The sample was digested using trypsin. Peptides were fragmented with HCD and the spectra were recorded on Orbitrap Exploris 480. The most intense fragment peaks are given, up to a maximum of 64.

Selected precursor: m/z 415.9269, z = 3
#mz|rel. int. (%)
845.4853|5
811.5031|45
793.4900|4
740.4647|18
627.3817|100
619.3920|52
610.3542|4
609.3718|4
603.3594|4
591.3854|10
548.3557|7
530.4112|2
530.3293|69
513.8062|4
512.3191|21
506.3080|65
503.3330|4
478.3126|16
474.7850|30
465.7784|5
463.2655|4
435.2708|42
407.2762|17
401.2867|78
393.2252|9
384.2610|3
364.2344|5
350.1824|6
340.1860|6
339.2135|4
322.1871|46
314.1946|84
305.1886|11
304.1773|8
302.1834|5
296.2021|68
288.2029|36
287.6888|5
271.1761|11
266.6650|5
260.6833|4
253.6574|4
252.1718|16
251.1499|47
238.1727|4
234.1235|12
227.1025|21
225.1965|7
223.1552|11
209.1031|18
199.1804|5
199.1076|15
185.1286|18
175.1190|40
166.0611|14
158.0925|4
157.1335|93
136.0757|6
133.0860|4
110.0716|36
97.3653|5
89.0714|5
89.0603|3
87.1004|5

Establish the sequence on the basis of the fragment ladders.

For the precursor at m/z 415.9269 in charge state 3+, the neutral mass is 1244.759 Da.

The y ions, taken from the C-terminus, build up from water plus a proton (19.018):
y1 175.1190: +156.1012 = R
y2 288.2029: +113.0839 = L/I
y3 401.2867: +113.0838 = L/I
y4 530.3293: +129.0426 = E
y5 627.3817: +97.0524 = P
y6 740.4647: +113.0830 = L/I
y7 811.5031: +71.0384 = A
From the last y ion up to MH+: 434.26 = unidentified residues

Stepping through the b ions from the N-terminus, beginning from a proton (1.007):
b2 185.1286: +184.1213 = a gap, perhaps A + L/I
b4 435.2708: +250.1422 = a gap, perhaps H + L/I
b5 506.3080: +71.0372 = A
b6 619.3920: +113.0840 = L/I
b8 845.4853: +226.0933 = a gap, perhaps E + P
From the end of the b ladder to the whole peptide (MH+, less water): 382.27 = unidentified residues

Putting the steps together: {184.1213}{250.1422}ALPELLR. This is not a full sequence. L is written for L/I.

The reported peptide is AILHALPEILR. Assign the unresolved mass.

184.1213 = AI (calculated 184.121)
250.1422 = LH (calculated 250.143)
The peptide's calculated mass is 1244.760 Da.

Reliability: confident
Annotation:
  175.1190 y1
  288.2029 y2
  401.2867 y3
  530.3293 y4
  627.3817 y5
  314.1946 y5^2+
  740.4647 y6
  811.5031 y7
  474.7850 y8^2+
  185.1286 b2
  435.2708 b4
  506.3080 b5
  253.6574 b5^2+
  619.3920 b6
  845.4853 b8
  158.0925 y1-NH3
  271.1761 y2-NH3
  384.2610 y3-NH3
  512.3191 y4-H2O
  609.3718 y5-H2O
  610.3542 y5-NH3
  305.1886 y5-H2O^2+
  793.4900 y7-H2O
  465.7784 y8-H2O^2+
  157.1335 a2
  407.2762 a4
  478.3126 a5
  199.1076 int. PE-CO
  209.1031 int. HA
  223.1552 int. LH-CO
  227.1025 int. PE
  251.1499 int. LH
  322.1871 int. LHA
  340.1860 int. LPE
  364.2344 int. ILH
  110.0716 imm. H